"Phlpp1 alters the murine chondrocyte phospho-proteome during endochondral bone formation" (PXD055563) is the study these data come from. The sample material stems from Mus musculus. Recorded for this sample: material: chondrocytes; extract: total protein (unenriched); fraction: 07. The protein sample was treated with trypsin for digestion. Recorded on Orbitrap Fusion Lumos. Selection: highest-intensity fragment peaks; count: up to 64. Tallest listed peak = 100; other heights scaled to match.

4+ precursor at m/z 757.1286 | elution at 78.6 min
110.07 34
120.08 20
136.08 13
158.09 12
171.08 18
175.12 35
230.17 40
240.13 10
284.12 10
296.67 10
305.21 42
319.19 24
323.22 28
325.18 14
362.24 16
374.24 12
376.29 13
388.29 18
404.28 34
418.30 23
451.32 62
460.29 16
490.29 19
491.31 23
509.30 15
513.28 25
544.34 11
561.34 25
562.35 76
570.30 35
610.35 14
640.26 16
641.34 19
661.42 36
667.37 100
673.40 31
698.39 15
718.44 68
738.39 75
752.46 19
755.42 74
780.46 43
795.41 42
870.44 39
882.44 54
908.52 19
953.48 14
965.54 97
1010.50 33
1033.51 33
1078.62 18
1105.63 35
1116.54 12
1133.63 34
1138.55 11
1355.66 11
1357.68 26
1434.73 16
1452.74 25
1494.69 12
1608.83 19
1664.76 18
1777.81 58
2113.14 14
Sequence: (tmtpro)-GFTGLQGLP(ox)GP(ox)P(ox)GPSGDQGASGPAGPSGPR [55%]; or (tmtpro)-GFTGLQGLP(ox)GPP(ox)GP(ox)SGDQGASGPAGPSGPR [10%]
These differ only in where the modification sits.
Fragment assignments (best match): 120.08 immonium F; 158.09 y1-NH3; 171.08 internal-P(ox)G; 175.12 y1; 284.12 internal-P(ox)GP(ox); 305.21 intact tag; 362.24 b1; 509.30 b2; 513.28 y5; 570.30 y6; 610.35 b3; 641.34 y7; 667.37 b4; 738.39 y8; 752.46 a5; 780.46 b5; 795.41 y9; 882.44 y10; 908.52 b6; 953.48 y11; 965.54 b7; 1010.50 y12; 1078.62 b8; 1138.55 y13; 1494.69 y17; 1664.76 y19; 1777.81 y20